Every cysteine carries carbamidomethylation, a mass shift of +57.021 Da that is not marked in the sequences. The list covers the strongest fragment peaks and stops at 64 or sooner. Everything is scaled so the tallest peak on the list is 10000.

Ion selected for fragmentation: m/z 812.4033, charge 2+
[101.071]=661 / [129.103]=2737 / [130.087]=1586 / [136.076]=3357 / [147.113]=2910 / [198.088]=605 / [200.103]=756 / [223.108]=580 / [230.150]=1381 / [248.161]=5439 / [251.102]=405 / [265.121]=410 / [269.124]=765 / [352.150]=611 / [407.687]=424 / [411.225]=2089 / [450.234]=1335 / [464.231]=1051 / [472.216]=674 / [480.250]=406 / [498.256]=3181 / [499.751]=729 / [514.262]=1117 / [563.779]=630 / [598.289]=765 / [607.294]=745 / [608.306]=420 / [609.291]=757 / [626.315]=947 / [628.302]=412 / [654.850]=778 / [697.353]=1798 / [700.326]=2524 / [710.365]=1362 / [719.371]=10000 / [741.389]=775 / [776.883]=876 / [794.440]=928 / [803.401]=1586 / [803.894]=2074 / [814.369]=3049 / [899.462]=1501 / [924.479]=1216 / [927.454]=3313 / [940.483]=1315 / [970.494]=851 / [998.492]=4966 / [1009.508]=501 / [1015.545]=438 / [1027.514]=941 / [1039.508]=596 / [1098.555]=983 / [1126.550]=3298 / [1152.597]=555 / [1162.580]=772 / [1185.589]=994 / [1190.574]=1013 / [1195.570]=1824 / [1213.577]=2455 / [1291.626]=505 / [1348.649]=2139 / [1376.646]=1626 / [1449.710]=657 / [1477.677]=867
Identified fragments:
| m/z | ion |
|---|---|
| 147.113 | y1 |
| 248.161 | y2 |
| 411.225 | y3 |
| 498.256 | y4 |
| 626.315 | y5 |
| 697.353 | y6 |
| 924.479 | y8 |
| 1039.508 | y9 |
| 1152.597 | y10 |
| 654.850 | y11²⁺ |
| 719.371 | y12²⁺ |
| 776.883 | y13²⁺ |
| 472.216 | b4 |
| 700.326 | b6 |
| 814.369 | b7 |
| 407.687 | b7²⁺ |
| 927.454 | b8 |
| 464.231 | b8²⁺ |
| 998.492 | b9 |
| 499.751 | b9²⁺ |
| 1126.550 | b10 |
| 563.779 | b10²⁺ |
| 1213.577 | b11 |
| 607.294 | b11²⁺ |
| 1376.646 | b12 |
| 129.103 | y1-H2O |
| 130.087 | y1-NH3 |
| 230.150 | y2-H2O |
| 480.250 | y4-H2O |
| 608.306 | y5-H2O |
| 609.291 | y5-NH3 |
| 710.365 | y12-H2O²⁺ |
| 1195.570 | b11-H2O |
| 598.289 | b11-H2O²⁺ |
| 899.462 | a8 |
| 970.494 | a9 |
| 1098.555 | a10 |
| 1185.589 | a11 |
| 1348.649 | a12 |
| 803.401 | parent-H2O²⁺ |
| 803.894 | parent-NH3²⁺ |
| 200.103 | int(AQ) |
| 223.108 | int(SY-CO) |
| 251.102 | int(SY) |
| 265.121 | int(YT) |
| 352.150 | int(SYT) |
| 514.262 | int(N(+0.98)ERI) |
| 101.071 | immonium Q |
| 136.076 | immonium Y |
Sequences that fit: {"AN(+0.98)ERIDNIAQSYTK": 0.99}
Modified residues: deamidation on N2 | Precursor mass error: +1.3 ppm | Cleavages seen: 13 of 13 | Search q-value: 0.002 | Organism: Vibrio cholerae | Residues the ladder does not order: none

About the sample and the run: This sample is of Vibrio cholerae O1 biovar El Tor str. N16961 origin. Sample details: strain: N16961; material: membrane fraction; fraction: gel band 10. Peptides were produced with trypsin as the protease. These spectra were measured on Orbitrap Fusion Lumos.